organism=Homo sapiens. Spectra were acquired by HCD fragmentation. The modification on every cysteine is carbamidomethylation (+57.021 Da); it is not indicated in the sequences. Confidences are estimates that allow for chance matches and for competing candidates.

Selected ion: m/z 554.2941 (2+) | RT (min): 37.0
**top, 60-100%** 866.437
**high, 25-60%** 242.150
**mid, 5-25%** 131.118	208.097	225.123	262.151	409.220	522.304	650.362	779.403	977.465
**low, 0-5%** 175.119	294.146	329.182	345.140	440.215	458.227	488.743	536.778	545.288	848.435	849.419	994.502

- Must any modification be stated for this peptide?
  No, nothing to report.

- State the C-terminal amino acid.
  R (arginine).

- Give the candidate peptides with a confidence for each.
  LQSEQLFSR 0.99

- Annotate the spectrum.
  866.437 y7; 242.150 b2; 225.123 b2-NH3; 650.362 y5; 409.220 y3; 262.151 y2; 779.403 y6; 522.304 y4; 977.465 y8-NH3; 329.182 b3; 488.743 y8-H2O^2; 175.119 y1; 345.140 int(QSE); 994.502 y8; 545.288 p-H2O^2; 440.215 b4-H2O; 458.227 b4

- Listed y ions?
  y1, y2, y3, y4, y5, y6, y7 and y8.

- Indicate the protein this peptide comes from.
  DNA polymerase iota (POLI, Q9UNA4), residues 662 to 670.

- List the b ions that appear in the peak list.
  b2, b3 and b4.

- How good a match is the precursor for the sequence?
  The theoretical m/z is 554.2933, which gives an error of +1.5 ppm.